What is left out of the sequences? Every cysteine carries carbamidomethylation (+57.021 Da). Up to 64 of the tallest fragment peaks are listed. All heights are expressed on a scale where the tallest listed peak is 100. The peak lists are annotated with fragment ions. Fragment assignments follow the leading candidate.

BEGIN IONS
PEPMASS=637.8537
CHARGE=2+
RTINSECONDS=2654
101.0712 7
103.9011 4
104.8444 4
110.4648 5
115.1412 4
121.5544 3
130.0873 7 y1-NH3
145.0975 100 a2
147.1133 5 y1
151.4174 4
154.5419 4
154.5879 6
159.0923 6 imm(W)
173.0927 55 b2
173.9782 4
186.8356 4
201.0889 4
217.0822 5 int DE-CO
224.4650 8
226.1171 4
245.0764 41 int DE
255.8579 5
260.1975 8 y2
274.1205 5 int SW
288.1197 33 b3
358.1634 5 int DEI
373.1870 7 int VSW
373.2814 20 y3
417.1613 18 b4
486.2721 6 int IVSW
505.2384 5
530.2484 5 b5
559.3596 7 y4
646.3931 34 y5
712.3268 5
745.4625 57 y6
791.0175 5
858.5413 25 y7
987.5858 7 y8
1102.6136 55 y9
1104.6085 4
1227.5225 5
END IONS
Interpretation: TADEIVSWLLK
Posterior probability: 99%
Monoisotopic mass: 1273.6918 Da
Intensity explained: 84%
Source protein: Protein disulfide-isomerase (ANN_23936, A0ABQ8S287)
Position in protein: 178-188
Measured neutral mass: 1273.693 Da
Residues the ladder does not order: T1-A2

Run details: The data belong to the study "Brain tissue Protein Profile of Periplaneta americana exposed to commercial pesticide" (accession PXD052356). The sample under study is from Periplaneta americana. The proteins had been digested by trypsin. Spectra were recorded on Q Exactive using HCD fragmentation.